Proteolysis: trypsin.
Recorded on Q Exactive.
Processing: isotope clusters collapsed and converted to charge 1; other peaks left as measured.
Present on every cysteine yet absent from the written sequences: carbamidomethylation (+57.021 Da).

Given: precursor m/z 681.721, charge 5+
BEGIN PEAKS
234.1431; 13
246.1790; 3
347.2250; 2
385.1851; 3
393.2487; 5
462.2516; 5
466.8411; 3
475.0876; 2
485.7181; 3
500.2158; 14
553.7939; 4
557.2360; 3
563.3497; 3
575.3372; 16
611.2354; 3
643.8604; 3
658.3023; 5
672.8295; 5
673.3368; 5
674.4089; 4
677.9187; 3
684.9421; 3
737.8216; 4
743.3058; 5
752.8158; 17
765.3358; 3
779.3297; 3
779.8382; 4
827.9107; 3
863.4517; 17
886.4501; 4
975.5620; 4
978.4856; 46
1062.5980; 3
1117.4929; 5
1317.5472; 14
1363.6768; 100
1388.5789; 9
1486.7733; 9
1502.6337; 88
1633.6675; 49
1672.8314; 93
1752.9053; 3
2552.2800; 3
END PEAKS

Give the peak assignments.
234.14: y2; 347.23: y3; 462.25: y4; 575.34: y5; 674.41: y6; 975.56: y9; 1062.60: y10; 643.86: y12++; 1486.77: y14; 1672.83: y16; 886.45: y17++; 658.30: b6; 1317.55: b11; 1388.58: b12; 1502.63: b13; 1633.67: b14; 827.91: y16-H2O++; 743.31: b13-NH3++

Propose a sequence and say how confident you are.
KEDEGVYQCHAANMVGEAESHSTVTVLDLSK (near certain, 99%)

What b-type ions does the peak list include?
b6, b11, b12, b13 and b14.

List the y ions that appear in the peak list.
y2, y3, y4, y5, y6, y9, y10, y12, y14, y16 and y17.